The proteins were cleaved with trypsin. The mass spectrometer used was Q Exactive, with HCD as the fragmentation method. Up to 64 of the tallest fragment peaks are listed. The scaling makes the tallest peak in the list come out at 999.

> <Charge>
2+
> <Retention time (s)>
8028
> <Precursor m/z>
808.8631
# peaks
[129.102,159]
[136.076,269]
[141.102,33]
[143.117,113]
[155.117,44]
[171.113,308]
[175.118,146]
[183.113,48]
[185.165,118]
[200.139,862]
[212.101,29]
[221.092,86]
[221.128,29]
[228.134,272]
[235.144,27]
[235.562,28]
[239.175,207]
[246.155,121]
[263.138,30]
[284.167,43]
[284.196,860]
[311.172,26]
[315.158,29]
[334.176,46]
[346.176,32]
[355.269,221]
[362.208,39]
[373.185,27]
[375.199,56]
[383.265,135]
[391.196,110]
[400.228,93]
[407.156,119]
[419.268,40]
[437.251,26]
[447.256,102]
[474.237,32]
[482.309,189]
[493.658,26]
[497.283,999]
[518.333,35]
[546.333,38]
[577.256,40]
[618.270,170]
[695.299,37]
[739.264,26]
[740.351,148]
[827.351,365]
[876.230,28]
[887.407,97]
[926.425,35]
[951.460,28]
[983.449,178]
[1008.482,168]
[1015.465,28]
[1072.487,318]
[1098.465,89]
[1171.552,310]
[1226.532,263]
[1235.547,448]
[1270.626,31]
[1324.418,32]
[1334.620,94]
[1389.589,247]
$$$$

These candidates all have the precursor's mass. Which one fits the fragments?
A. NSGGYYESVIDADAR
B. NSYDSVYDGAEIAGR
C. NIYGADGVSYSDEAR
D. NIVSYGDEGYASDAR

C - NIYGADGVSYSDEAR.

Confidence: 0.99
Annotated peaks: 175.118 -> y1, 246.155 -> y2, 375.199 -> y3, 577.256 -> y5, 827.351 -> y7, 926.425 -> y8, 983.449 -> y9, 1098.465 -> y10, 1226.532 -> y12, 1389.589 -> y13, 695.299 -> y13²⁺, 228.134 -> b2, 391.196 -> b3, 373.185 -> b3-H2O, 200.139 -> a2, 334.176 -> internal-IYG, 407.156 -> internal-YGAD, 136.076 -> immonium Y